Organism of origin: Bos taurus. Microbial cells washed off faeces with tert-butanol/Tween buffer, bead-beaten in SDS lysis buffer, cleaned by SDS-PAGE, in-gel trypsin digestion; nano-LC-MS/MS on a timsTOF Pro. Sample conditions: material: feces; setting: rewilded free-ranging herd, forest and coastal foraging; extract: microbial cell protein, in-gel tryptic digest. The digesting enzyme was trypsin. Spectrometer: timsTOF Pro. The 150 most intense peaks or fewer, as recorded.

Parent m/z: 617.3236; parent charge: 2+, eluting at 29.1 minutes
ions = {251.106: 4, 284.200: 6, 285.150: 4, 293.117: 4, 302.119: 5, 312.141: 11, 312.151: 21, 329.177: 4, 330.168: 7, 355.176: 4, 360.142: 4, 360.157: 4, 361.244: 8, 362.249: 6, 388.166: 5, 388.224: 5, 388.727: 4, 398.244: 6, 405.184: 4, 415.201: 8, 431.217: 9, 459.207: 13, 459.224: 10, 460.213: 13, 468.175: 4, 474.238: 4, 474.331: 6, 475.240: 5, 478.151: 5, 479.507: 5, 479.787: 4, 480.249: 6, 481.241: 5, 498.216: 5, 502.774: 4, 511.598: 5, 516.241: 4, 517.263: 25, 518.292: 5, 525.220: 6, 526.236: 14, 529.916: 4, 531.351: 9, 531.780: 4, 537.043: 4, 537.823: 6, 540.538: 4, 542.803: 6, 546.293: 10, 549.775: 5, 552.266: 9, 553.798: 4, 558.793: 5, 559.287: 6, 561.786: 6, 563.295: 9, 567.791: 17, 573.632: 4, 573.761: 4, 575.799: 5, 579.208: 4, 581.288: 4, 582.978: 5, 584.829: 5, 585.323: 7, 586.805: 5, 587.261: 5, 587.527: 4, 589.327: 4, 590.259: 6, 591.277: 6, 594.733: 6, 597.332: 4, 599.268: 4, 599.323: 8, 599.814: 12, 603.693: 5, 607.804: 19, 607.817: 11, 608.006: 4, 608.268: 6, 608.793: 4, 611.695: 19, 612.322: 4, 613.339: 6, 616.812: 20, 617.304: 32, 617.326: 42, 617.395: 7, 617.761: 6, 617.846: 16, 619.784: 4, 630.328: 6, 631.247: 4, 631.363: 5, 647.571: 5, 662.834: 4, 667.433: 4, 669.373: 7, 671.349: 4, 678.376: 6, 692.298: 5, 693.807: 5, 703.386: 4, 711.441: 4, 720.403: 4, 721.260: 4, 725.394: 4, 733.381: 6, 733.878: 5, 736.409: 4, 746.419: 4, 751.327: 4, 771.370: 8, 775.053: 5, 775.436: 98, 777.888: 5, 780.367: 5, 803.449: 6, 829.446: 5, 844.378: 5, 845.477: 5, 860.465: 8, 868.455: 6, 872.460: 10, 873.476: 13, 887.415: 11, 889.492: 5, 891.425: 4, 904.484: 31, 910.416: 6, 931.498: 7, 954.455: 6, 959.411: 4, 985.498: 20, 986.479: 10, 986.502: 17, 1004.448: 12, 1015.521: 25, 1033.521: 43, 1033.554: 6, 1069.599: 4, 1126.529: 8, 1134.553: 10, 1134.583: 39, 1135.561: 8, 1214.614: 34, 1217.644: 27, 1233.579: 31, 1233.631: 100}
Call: VTEEPM(ox)GITLK (confident)
Chemical formula: C53H92N12O19S
Monoisotopic mass: 1232.6322 Da
Precursor error: +0.3 ppm
Bond coverage: 8 of 10
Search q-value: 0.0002
Organism: Bos taurus
Neutral mass: 1232.633 Da
Residues whose order the peaks leave open: T9-K11
Interpreted peaks: 361.244 -> y3 | 474.331 -> y4 | 531.351 -> y5 | 678.376 -> y6 | 775.436 -> y7 | 388.224 -> y7²⁺ | 904.484 -> y8 | 1033.521 -> y9 | 517.263 -> y9²⁺ | 1134.583 -> y10 | 567.791 -> y10²⁺ | 330.168 -> b3 | 459.207 -> b4 | 711.441 -> y7-CH4SO | 1015.521 -> y9-H2O | 558.793 -> y10-H2O²⁺ | 559.287 -> y10-NH3²⁺ | 312.151 -> b3-H2O | 431.217 -> a4 | 585.323 -> parent-CH4SO²⁺ | 617.326 -> parent²⁺ | 302.119 -> int(PM(ox)G) | 360.142 -> int(TEE) | 415.201 -> int(PM(ox)GI) | 388.727 -> y7²⁺ iso1